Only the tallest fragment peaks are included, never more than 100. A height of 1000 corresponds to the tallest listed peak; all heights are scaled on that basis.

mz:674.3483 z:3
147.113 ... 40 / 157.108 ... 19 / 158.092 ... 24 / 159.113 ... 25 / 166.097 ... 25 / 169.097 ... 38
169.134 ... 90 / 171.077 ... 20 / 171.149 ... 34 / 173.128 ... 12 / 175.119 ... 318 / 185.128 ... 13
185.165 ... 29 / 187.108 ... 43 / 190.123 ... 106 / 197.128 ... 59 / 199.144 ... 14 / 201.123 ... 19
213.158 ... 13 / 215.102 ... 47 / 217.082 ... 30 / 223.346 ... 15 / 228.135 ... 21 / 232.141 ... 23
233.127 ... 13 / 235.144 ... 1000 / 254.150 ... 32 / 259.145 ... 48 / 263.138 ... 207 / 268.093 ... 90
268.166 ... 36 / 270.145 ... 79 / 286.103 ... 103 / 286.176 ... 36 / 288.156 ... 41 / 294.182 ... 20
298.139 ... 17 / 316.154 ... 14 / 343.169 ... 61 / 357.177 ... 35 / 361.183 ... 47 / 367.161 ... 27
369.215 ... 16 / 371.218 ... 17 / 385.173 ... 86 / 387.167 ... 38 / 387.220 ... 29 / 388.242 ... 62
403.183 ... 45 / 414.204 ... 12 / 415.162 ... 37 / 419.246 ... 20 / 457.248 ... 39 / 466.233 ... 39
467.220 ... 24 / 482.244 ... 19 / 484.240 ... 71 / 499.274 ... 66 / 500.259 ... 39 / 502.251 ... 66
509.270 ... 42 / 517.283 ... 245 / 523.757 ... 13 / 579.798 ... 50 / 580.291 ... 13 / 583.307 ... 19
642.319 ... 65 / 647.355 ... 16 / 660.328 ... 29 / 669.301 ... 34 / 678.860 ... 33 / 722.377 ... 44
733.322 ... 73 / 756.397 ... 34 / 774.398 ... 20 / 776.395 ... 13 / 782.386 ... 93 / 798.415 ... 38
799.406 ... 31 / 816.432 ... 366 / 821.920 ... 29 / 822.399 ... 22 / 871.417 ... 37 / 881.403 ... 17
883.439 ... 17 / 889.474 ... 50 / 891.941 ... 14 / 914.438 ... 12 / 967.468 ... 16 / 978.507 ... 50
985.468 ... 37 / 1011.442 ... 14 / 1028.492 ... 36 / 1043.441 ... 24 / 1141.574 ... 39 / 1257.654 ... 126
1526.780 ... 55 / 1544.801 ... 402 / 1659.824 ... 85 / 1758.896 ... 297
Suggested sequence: YVVDTSVVLNDALDEGRR - confident
PTMs: none; Molecular formula: C86H141N25O31; Monoisotopic mass: 2020.0225 Da; Intensity explained: 66%; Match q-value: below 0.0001; Organism: Priestia megaterium; Neutral mass: 2020.023 Da
Ions assigned: y1 +R 175.119, y3 +GR 388.242, y4 +E 517.283, y4^2+ 259.145, y7 +ALD 816.432, y8^2+ +D 466.233, y10^2+ +LN 579.798, y11 +V 1257.654, y12^2+ +V 678.860, y13^2+ +S 722.377, y14 +T 1544.801, y15 +D 1659.824, y16 +V 1758.896, b2 +YV 263.138, y1-H2O 157.108, y1-NH3 158.092, y3-NH3 371.218, y4-H2O 499.274, y4-NH3 500.259, y7-H2O 798.415, y7-NH3 799.406, y8-NH3 914.438, y14-H2O 1526.780, a2 235.144, internal SV-CO 159.113, internal SV-H2O 169.097, internal VV-CO 171.149, internal AL 185.128, internal VL-CO 185.165, internal SV 187.108, internal VV 199.144, internal VL 213.158, internal VD 215.102, internal DT 217.082, internal LN 228.135, internal SVV-H2O 268.166, internal TSV-H2O 270.145, internal SVV 286.176, internal TSV 288.156, internal EGR 343.169, internal VDTS 403.183

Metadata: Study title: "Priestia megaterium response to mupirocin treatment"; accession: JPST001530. The sample was prepared from Priestia megaterium NBRC 15308 = ATCC 14581. Sample details: strain: NBRC 15308 (ATCC 14581). Protein digestion was performed with trypsin. Acquisition was done on Q Exactive.